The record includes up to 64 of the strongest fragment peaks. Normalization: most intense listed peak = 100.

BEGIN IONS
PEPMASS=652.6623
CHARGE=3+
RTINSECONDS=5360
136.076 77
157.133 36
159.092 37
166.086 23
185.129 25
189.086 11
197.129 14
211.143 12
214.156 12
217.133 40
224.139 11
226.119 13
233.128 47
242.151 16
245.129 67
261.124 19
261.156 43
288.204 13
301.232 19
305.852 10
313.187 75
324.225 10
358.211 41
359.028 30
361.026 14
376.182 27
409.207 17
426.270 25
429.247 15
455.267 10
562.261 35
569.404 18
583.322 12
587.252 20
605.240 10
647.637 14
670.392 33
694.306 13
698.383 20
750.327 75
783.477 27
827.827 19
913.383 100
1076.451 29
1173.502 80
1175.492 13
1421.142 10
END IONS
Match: AIQLPFLPYYGMWDNK - secure, 99%
Molecular formula: C95H134N20O23S
Calculated monoisotopic mass: 1954.9651 Da
Explained intensity: 76%
Backbone bonds with an ion: 11 of 15
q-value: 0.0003
Protein: Carboxy-processing protease (PBR_0012, D8DXI2)
Stretches of unproven order: A1-I2, P5-F6, G11-M12, N15-K16
Fragment annotation:
  136.076 Imm-Y
  157.133 a2
  159.092 Imm-W
  185.129 b2
  211.143 internal LP
  214.156 internal IQ-CO
  217.133 internal PF-CO
  233.128 internal PY-CO
  242.151 internal IQ
  245.129 internal PF
  261.124 internal PY
  261.156 y2
  313.187 b3
  358.211 internal LPF
  376.182 y3
  426.270 b4
  455.267 internal PFLP
  562.261 y4
  587.252 y9++
  670.392 b6
  750.327 y6
  783.477 b7
  913.383 y7
  1076.451 y8
  1173.502 y9

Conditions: The sample under study is from Segatella baroniae B14. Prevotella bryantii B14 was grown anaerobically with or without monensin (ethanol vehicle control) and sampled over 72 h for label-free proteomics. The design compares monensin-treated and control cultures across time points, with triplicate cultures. Experimental condition: strain: B14; material: cells; medium: M2-B. The proteins underwent trypsin digestion. Instrument: Q Exactive HF; fragmentation: HCD.